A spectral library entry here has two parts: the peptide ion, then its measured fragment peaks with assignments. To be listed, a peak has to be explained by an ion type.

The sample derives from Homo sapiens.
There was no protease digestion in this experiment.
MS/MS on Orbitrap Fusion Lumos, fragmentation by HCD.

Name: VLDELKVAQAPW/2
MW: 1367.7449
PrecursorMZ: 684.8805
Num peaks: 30
141.102 2 internal AP-CO
169.097 4 internal AP
185.165 14 a2+
200.103 2 internal AQ
201.123 3 internal LD-CO
205.097 8 y1+
213.160 8 b2+
229.118 2 internal LD
299.171 2 internal VAQ
302.150 100 y2+
328.186 4 b3+
358.161 4 internal LDE
370.208 4 internal VAQA
373.187 10 y3+
427.264 2 internal KVAQ
457.228 6 b4+
471.243 2 internal LDEL
542.319 4 a5+
570.316 6 b5+
698.409 4 b6+
779.467 4 b7-H2O+
797.479 9 b7+
799.445 5 y7+
868.517 11 b8+
912.528 3 y8+
996.571 6 b9+
1049.607 2 b10-H2O+
1050.590 3 b10-NH3+
1067.606 17 b10+
1156.600 6 y10+
Match confidence: very strong, 99%

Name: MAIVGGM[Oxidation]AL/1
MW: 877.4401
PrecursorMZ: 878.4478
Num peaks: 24
175.090 15 a2+
203.085 75 b2+
214.118 11 internal VGG
262.085 78 internal GGM[Oxidation]
276.101 14 internal GM[Oxidation]A
316.168 100 b3+
333.122 77 internal GGM[Oxidation]A
350.174 28 y3+
361.154 45 internal VGGM[Oxidation]
387.242 13 a4+
400.218 20 y5-CH4SO+
407.194 8 y4+
415.237 11 b4+
464.216 25 y5+
499.286 22 y6-CH4SO+
501.285 13 a6+
529.280 13 b6+
563.285 43 y6+
612.316 16 b7-CH4SO+
676.313 13 b7+
676.373 9 y7+
683.354 7 b8-CH4SO+
747.353 10 b8+
814.448 24 precursor-CH4SO+
Match confidence: very strong, 99%

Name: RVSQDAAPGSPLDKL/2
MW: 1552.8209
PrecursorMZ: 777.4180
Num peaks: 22
224.103 9 internal PGS-H2O
226.118 24 internal APG
242.114 12 internal PGS
260.197 33 y2+
326.171 18 internal PLD
375.224 23 y3+
454.267 23 internal PLDK
567.280 10 internal PGSPLD
585.362 24 y5+
586.297 36 b5+
657.334 14 b6+
700.377 17 a7+
728.369 100 b7+
768.412 38 precursor-H2O++
826.467 34 y8+
882.442 12 b9+
941.482 14 a10+
951.464 21 b10-H2O+
969.475 83 b10+
1151.620 15 a12+
1179.618 34 b12+
1294.640 74 b13+
Match confidence: very strong, 99%

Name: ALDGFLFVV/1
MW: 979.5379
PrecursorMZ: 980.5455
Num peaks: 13
120.081 50 imm(F)
157.134 12 a2+
185.128 14 b2+
217.155 13 y2+
300.154 19 b3+
357.177 24 b4+
476.250 74 a5+
486.234 31 b5-H2O+
504.244 100 b5+
589.335 27 a6+
599.317 10 b6-H2O+
617.328 24 b6+
764.398 10 b7+
Match confidence: very strong, 99%